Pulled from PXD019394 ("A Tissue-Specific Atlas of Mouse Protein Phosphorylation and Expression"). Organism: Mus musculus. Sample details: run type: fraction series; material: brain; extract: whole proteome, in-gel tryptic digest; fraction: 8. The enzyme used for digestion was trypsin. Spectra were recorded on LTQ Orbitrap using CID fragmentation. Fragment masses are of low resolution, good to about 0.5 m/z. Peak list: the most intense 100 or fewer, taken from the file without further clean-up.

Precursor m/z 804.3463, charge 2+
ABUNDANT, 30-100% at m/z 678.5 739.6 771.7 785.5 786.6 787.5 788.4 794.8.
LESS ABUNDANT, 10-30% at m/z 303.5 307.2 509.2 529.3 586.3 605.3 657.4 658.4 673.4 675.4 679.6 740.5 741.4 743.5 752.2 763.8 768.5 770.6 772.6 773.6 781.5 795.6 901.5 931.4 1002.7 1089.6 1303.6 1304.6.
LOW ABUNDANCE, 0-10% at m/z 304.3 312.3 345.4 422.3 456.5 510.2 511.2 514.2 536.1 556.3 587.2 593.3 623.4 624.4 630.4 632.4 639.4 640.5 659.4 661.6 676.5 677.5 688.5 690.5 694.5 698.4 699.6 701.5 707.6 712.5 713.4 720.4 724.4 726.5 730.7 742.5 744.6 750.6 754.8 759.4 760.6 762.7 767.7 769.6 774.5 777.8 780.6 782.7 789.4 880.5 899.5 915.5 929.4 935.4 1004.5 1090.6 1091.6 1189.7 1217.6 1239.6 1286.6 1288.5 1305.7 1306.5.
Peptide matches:
1. C(pam)ESQSTLDSGPGEAR (confidence 75%)
Measured neutral mass: 1606.678 Da
Ions assigned: y8 at 788.4, y7 at 673.4, y13 at 1304.6, y11 at 1089.6, y5 at 529.3, y9 at 901.5, y6 at 586.3, y10 at 1002.7, b8 at 935.4, y13 isotope at 1305.7, y8 isotope at 789.4, y12 at 1217.6, y6 isotope at 587.2, y13-H2O at 1286.6, b9-H2O at 1004.5, y11 isotope at 1090.6